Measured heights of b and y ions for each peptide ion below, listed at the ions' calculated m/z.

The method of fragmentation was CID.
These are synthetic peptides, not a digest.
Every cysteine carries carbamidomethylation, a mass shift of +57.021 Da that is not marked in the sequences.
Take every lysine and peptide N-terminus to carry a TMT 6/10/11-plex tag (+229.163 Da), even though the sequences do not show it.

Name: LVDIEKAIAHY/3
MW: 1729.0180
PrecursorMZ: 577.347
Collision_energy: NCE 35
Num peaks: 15
319.140 10 y2
343.254 2 b1
390.177 6 y3
442.323 1 b2
466.282 3 y6(2+)
503.261 2 y4
530.803 1 y7(2+)
557.350 15 b3
587.345 9 y8(2+)
614.389 28 b7(2+)
670.931 49 b8(2+)
694.393 1 y10(2+)
706.450 100 b9(2+)
774.979 5 b10(2+)
799.476 2 b5

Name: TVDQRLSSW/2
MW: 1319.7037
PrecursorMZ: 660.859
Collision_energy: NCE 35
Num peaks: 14
292.129 1 y2
331.218 3 b1
415.240 5 b5(2+)
430.286 3 b2
471.782 2 b6(2+)
495.754 1 y8(2+)
515.298 3 b7(2+)
545.313 100 b3
558.814 4 b8(2+)
648.346 1 y5
673.372 2 b4
776.405 70 y6
891.432 2 y7
990.500 2 y8

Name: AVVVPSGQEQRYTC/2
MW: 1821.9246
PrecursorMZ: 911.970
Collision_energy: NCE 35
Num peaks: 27
301.207 18 b1
400.276 40 b2
443.159 1 y3
499.344 64 b3
564.741 1 y9(2+)
598.413 55 b4
599.261 22 y4
613.267 1 y10(2+)
662.801 2 y11(2+)
690.893 12 b11(2+)
695.465 4 b5
712.335 1 y12(2+)
727.319 15 y5
772.425 10 b12(2+)
782.497 3 b6
822.949 30 b13(2+)
839.519 4 b7
856.362 4 y6
967.577 4 b8
1041.442 5 y8
1096.620 10 b9
1128.474 5 y9
1224.679 3 b10
1225.527 100 y10
1324.595 23 y11
1423.663 15 y12
1522.732 7 y13

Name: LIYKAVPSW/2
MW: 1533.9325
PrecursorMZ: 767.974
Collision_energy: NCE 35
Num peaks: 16
292.129 2 y2
343.254 4 b1
389.182 9 y3
456.338 3 b2
488.833 9 b4(2+)
524.352 29 b5(2+)
573.886 100 b6(2+)
619.402 2 b3
622.413 2 b7(2+)
665.929 12 b8(2+)
916.545 2 y6
976.660 2 b4
1047.697 5 b5
1079.609 4 y7
1146.765 26 b6
1192.693 3 y8

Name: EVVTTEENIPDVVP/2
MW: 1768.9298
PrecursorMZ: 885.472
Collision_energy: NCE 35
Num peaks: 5
526.287 11 y5
557.350 2 b3
1131.573 2 b8
1244.657 100 b9
1555.805 7 b12

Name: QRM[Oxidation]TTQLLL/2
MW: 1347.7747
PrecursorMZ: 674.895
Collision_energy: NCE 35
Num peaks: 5
552.805 53 b7(2+)
587.376 16 y5
609.347 100 b8(2+)
991.519 11 b6
1104.603 11 b7

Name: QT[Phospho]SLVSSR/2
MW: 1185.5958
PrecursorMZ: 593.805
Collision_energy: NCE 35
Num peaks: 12
175.119 4 y1
262.151 4 y2
349.183 17 y3
358.229 8 b1
448.251 13 y4
539.243 18 b2
561.336 53 y5
626.275 3 b3
648.367 100 y6
739.359 8 b4
838.427 18 b5
1012.491 4 b7